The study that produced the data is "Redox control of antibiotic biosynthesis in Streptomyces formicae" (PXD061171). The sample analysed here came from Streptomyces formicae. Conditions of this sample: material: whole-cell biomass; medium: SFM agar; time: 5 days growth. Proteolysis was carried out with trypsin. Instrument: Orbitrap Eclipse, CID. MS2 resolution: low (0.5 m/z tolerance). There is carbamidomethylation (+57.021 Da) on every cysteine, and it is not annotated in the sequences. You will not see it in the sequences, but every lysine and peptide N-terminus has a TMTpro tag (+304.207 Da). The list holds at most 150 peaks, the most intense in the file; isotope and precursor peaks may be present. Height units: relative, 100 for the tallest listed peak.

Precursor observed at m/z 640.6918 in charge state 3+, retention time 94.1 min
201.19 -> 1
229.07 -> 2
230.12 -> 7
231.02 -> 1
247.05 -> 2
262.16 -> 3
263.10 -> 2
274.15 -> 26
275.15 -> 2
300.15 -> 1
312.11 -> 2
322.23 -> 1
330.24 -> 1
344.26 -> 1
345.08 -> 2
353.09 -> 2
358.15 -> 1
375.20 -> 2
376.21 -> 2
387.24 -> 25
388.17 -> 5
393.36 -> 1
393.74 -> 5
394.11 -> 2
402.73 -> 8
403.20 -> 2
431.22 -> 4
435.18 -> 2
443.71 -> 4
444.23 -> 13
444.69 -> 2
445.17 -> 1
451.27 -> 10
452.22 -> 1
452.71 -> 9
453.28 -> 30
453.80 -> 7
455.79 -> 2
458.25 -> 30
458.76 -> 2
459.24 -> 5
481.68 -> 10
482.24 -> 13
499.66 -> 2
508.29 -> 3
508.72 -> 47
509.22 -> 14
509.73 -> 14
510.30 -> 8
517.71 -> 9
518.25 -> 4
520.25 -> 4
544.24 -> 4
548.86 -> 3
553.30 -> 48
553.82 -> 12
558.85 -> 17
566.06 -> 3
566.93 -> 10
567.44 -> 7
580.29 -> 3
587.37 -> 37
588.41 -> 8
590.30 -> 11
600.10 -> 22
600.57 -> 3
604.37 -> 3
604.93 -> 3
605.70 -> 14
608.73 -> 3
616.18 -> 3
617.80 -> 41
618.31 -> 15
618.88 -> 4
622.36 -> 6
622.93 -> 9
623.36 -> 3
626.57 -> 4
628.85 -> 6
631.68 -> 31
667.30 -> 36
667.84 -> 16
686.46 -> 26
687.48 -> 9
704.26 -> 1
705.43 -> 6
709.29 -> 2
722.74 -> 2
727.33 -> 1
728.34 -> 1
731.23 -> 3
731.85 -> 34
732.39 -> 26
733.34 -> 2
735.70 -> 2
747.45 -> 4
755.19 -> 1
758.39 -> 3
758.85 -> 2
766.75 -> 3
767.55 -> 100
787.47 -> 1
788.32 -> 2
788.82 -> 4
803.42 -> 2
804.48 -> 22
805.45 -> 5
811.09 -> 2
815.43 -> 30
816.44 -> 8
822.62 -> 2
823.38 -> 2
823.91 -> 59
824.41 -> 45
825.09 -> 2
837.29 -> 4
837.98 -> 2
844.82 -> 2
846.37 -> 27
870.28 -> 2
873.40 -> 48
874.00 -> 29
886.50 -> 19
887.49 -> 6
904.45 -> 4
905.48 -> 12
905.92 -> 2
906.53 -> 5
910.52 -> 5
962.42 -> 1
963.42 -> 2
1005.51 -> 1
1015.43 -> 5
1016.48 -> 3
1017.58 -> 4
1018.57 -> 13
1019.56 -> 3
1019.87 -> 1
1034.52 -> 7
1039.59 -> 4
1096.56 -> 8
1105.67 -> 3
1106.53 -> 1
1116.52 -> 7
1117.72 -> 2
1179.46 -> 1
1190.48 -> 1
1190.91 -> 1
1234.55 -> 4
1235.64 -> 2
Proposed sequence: ALDTVTEAEVEALVR, 0.99
Modified residues: only the fixed ones | Calculated monoisotopic mass: 1919.0536 Da | Error: -0.0 ppm | Intensity explained: 56% | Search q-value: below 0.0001 | Protein: Glutamate--cysteine ligase EgtA (egtA, A0A291QLU3) | Organism: Streptomyces formicae | Observed mass: 1919.054 Da | Residues the ladder does not order: L2-D3
Marked peaks: 767.55 [b12^2], 823.91 [b13^2], 553.30 [b8^2], 873.40 [b14^2], 508.72 [y9^2], 617.80 [b9^2], 587.37 [y5], 667.30 [b10^2], 731.85 [b11^2], 453.28 [b6^2], 458.25 [y4], 815.43 [y7], 274.15 [y2], 686.46 [y6], 387.24 [y3], 804.48 [b5], 886.50 [y8], 558.85 [y10^2], 444.23 [y8^2], 905.48 [b6], 687.48 [y6 isotope], 517.71 [b7^2], 816.44 [y7 isotope], 588.41 [y5 isotope], 1034.52 [b7], 1116.52 [y10], 705.43 [b4], 805.45 [b5 isotope], 388.17 [y3 isotope], 1234.55 [b9], 604.37 [b3], 1105.67 [b8], 376.21 [b1], 1117.72 [y10 isotope], 1235.64 [b9 isotope], 1106.53 [b8 isotope]